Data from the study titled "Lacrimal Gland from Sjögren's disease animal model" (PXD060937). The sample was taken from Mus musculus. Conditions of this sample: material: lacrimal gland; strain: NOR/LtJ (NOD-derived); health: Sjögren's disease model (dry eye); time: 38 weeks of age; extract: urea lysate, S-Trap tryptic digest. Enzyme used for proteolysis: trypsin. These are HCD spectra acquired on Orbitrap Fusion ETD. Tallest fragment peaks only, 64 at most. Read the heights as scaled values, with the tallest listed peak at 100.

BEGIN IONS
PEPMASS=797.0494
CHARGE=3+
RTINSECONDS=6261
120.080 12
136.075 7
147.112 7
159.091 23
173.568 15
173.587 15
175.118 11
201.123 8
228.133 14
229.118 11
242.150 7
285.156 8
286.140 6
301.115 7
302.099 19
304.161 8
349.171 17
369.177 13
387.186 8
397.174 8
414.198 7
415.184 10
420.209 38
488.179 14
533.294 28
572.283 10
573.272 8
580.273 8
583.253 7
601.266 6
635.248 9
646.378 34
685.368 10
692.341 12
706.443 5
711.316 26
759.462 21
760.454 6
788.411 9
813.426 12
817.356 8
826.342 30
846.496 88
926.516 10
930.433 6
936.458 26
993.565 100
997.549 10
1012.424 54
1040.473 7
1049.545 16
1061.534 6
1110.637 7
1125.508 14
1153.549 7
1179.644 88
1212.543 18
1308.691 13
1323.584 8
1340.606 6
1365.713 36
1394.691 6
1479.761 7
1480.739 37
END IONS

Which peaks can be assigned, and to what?
imm F: 120.080
imm W: 159.091
y1: 175.118
a3: 228.133
y2: 304.161
y4: 580.273
b7: 692.341
y5: 711.316
y6: 826.342
b9: 936.458
y7: 1012.424
b10: 1049.545
y8: 1125.508
y9: 1212.543
y10-NH3: 1323.584
y10: 1340.606

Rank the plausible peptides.
GPTHLDAPFLQSLWDMFEER [0.99]
Another precursor seems to contribute: INGEWFSILLASDK (2+, m/z 796.92): y1 147.112, b3 285.156, y3 349.171, b4 414.198, y4 420.209, y5 533.294, y6 646.378, y7 759.462, y8 846.496, y9 993.565, y10 1179.644, y11 1308.691, y12 1365.713, y13 1479.761